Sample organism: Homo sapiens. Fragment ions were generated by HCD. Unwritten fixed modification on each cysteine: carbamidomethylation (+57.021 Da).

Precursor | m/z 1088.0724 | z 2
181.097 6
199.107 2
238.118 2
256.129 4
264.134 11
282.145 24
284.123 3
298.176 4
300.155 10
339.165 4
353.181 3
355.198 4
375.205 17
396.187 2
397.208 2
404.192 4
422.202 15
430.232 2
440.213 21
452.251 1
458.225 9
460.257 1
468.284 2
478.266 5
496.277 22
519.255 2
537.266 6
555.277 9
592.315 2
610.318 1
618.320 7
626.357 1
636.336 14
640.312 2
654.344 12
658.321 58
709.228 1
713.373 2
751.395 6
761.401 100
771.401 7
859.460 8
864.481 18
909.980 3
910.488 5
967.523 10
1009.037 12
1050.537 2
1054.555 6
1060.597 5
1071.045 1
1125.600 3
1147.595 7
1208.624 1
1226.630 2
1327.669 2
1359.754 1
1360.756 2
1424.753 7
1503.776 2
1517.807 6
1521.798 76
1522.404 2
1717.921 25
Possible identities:
1. SAPTTPVPPTTASPVIPGEPMK: secure
Mods: none
Chemical formula: C97H159N23O31S
Mass error: +0.4 ppm
Source protein: Circadian-associated transcriptional repressor (CIART, Q8N365)
Precursor neutral mass: 2174.130 Da
Order taken from the database: S1-A2, P14-V15, P17-E19, P20-K22
Annotation: 761.40 (y15++), 1521.80 (y15+), 658.32 (y6+), 1717.92 (y17+), 282.15 (internal PTT-H2O), 496.28 (internal PTTPV), 440.21 (b5-H2O+), 375.21 (y3+), 636.34 (b7-H2O+), 1009.04 (y20++), 654.34 (b7+), 300.16 (internal PTT), 967.52 (y9+), 458.23 (b5+), 555.28 (b6+), 859.46 (y17++), 1424.75 (y14+), 771.40 (y7+), 181.10 (internal PT-H2O), 1517.81 (b16+), 751.40 (b8+), 537.27 (b6-H2O+), 1054.56 (y10+), 910.49 (y18++ isotope), 256.13 (b3+), 339.17 (b4-H2O+), 355.20 (internal ASPV), 298.18 (internal TPV), 1125.60 (y11+), 909.98 (y18++), 284.12 (internal PGE), 199.11 (internal PT), 1327.67 (y13+), 397.21 (internal PTTP), 1226.63 (y12+), 238.12 (b3-H2O+), 640.31 (y6-H2O+), 1050.54 (b11+), 1503.78 (y15-H2O+), 1208.62 (b13+)